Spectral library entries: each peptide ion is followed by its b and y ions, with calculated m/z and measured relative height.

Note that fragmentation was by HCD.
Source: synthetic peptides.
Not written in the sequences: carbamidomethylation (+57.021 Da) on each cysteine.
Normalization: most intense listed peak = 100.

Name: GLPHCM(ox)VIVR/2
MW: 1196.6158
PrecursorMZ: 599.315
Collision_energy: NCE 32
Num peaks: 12
171.113 3 b2
175.119 7 y1
274.187 2 y2
387.271 2 y3
405.224 2 b4
465.736 35 y7^2+
486.340 2 y4
514.262 100 y8^2+
633.375 4 y5
793.406 22 y6
930.465 8 y7
1027.518 7 y8

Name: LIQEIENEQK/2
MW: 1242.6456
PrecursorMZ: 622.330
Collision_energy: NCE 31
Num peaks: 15
147.113 13 y1
227.175 42 b2
275.171 23 y2
355.234 24 b3
380.695 7 y6^2+
404.214 8 y3
484.277 14 b4
509.246 12 y8^2+
518.257 48 y4
565.788 3 y9^2+
647.299 65 y5
760.384 62 y6
889.426 88 y7
1017.485 100 y8
1130.569 8 y9

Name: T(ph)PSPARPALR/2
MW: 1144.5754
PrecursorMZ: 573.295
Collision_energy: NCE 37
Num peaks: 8
175.119 22 y1
288.203 2 y2
390.746 11 y7^2+
434.262 8 y8^2+
456.293 12 y4
482.788 100 y9^2+
780.484 4 y7
867.516 1 y8

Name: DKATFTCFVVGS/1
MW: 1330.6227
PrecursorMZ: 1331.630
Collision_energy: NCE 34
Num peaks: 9
244.129 56 b2
262.140 19 y3
315.166 48 b3
416.214 89 b4
563.282 93 b5
664.330 100 b6
824.361 75 b7
971.429 77 b8
1070.498 73 b9

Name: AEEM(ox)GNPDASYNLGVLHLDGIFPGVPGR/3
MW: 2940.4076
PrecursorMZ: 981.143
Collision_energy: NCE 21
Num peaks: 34
201.087 4 b2
329.193 12 y3
330.130 4 b3
477.165 10 b4
534.186 4 b5
582.336 10 y6
632.844 2 y12^2+
648.229 37 b6
689.385 2 y13^2+
729.404 6 y7
738.920 1 y14^2+
767.430 7 y15^2+
823.972 2 y16^2+
860.309 2 b8
880.994 5 y17^2+
899.510 4 y9
907.904 1 b17^2+
931.346 4 b9
962.526 6 y18^2+
964.446 2 b18^2+
1006.042 13 y19^2+
1014.537 2 y10
1021.960 2 b19^2+
1041.560 8 y20^2+
1099.074 5 y21^2+
1107.013 2 b21^2+
1127.621 2 y11
1147.600 100 y22^2+
1180.547 2 b22^2+
1204.621 6 y23^2+
1233.132 13 y24^2+
1264.680 2 y12
1306.650 2 y25^2+
1307.118 6 b25^2+

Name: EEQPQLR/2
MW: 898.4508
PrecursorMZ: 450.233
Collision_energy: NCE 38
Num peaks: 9
175.119 53 y1
257.161 11 y4^2+
259.092 7 b2
288.203 28 y2
385.711 2 y6^2+
416.262 15 y3
513.314 100 y4
641.373 11 y5
770.416 3 y6